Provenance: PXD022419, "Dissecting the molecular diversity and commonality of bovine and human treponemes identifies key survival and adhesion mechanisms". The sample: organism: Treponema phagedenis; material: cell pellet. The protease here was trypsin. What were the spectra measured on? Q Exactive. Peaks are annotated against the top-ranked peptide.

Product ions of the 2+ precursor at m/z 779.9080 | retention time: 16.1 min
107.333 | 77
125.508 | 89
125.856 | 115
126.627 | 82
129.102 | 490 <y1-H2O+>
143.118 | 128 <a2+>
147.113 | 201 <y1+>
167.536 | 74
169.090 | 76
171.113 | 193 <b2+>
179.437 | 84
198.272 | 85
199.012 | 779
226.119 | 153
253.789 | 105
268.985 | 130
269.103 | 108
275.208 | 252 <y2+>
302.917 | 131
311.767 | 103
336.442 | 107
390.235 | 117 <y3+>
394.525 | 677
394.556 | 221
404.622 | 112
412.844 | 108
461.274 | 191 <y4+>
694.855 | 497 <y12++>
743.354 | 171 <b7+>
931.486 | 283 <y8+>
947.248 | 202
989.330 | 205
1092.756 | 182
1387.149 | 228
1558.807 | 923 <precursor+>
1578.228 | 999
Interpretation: VAAEEKDQNLADKK (confident)
Elemental formula: C65H111N19O25
Calculated monoisotopic mass: 1557.7999 Da
Error: +1.0 ppm
Bond coverage: 7 of 13
Protein match: Lipoprotein (FUT82_08365, A0AAE6M7M4)
Residues: 85-98
Observed mass: 1557.801 Da
Stretches of unproven order: V1-A2, A3-K6, Q8-L10